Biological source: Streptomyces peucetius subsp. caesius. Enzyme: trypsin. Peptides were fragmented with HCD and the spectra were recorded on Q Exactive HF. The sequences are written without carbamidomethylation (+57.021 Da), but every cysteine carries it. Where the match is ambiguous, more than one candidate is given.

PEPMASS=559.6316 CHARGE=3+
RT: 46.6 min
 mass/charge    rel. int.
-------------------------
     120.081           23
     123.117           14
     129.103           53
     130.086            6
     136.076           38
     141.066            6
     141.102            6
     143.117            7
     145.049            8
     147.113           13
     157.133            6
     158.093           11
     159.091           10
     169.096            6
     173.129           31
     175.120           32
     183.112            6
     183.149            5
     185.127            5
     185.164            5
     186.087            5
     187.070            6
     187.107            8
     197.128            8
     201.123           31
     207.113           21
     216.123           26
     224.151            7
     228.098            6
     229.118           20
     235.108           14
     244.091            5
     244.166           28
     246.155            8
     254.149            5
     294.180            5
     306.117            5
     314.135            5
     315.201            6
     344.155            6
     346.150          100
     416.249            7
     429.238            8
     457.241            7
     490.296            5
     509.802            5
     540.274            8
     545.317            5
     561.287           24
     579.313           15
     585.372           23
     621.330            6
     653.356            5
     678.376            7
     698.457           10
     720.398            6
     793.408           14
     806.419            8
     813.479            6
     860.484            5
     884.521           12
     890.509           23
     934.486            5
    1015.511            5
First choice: TVVEVGGEIDVYTAPK
Probability: 99%
Modified residues: none; Molecular formula: C75H121N17O26; Bond coverage: 9 of 15; Protein match: Anti-sigma factor antagonist (OGH68_20160, A0ABY6ICG2); Location: 18-33
Annotated peaks: 147.113 = y1, 244.166 = y2, 315.201 = y3, 416.249 = y4, 579.313 = y5, 678.376 = y6, 793.408 = y7, 201.123 = b2, 429.238 = b4, 129.103 = y1-18, 130.086 = y1-17, 183.112 = b2-18, 173.129 = a2, 244.091 = internal GGE, 136.076 = immonium Y